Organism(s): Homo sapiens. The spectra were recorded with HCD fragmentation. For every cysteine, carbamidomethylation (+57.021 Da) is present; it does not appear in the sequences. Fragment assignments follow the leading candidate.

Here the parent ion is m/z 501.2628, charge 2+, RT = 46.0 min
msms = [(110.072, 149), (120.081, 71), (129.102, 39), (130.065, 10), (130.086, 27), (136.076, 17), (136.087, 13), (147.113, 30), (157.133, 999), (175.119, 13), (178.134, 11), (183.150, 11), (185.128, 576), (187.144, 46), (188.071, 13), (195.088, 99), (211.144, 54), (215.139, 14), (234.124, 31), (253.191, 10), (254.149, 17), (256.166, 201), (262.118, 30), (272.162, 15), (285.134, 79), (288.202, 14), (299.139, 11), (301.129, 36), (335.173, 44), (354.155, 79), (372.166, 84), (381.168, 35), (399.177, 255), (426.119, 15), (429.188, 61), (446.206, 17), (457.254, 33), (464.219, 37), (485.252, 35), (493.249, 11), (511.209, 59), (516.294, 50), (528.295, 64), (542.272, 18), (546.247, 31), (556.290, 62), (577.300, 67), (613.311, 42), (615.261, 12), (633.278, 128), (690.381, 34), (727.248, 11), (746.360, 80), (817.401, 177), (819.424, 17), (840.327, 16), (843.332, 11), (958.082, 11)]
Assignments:
  110.072 imm. H
  120.081 imm. F
  157.133 a2+
  185.128 b2+
  195.088 int(HG)
  254.149 int(ALS-H2O)
  256.166 b3+
  262.118 y2+
  272.162 int(ALS)
  285.134 int(FH)
  354.155 int(SFH-H2O)
  372.166 int(SFH)
  381.168 y3-H2O+
  399.177 y3+
  429.188 int(SFHG)
  485.252 int(LSFH)
  546.247 y4+
  633.278 y5+
  746.360 y6+
  817.401 y7+
Proposed peptides:
1) ALALSFHGW (0.99)
Formula: C49H68N12O11
Theoretical neutral mass: 1000.5131 Da
Precursor error: -2.0 ppm
Species: Homo sapiens
Precursor neutral mass: 1000.511 Da